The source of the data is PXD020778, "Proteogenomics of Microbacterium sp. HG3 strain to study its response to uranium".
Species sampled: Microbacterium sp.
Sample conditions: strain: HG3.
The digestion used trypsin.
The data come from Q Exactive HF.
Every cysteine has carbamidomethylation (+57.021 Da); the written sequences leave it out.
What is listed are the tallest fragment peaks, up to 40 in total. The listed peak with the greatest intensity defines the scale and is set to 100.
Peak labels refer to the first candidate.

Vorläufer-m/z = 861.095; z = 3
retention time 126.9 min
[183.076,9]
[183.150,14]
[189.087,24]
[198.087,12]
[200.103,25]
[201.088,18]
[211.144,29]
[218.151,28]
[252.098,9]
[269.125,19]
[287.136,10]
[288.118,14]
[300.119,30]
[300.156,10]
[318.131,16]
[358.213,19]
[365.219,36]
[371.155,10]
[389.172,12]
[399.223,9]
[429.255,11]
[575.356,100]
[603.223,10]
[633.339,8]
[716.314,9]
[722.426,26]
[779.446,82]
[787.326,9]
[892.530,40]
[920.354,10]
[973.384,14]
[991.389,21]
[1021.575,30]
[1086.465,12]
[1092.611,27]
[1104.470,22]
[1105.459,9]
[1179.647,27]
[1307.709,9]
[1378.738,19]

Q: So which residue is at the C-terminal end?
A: The residue is lysine (K).

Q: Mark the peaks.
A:
y5	575.356
y7	779.446
y8	892.530
y3	365.219
y9	1021.575
b3-H2O	300.119
internal PL	211.144
y2	218.151
y11	1179.647
y10	1092.611
y6	722.426
internal AQ	200.103
b2	189.087
b11	1104.470
b10	991.389
internal AQS-H2O	269.125
y13	1378.738
internal FPL	358.213
internal EA	201.088
b3	318.131
internal PL-CO	183.150
b10-H2O	973.384
internal EAS	288.118
b4	389.172
b11-H2O	1086.465
internal DAL	300.156
internal AQS	287.136
b9	920.354
b4-H2O	371.155
y12	1307.709
internal EA-H2O	183.076
internal VDAL	399.223

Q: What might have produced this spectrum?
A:
- STEASDDVDALVAQSAEIGFPLFAK (confidence 0.99)

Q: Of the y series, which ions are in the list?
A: y2, y3, y5, y6, y7, y8, y9, y10, y11, y12 and y13.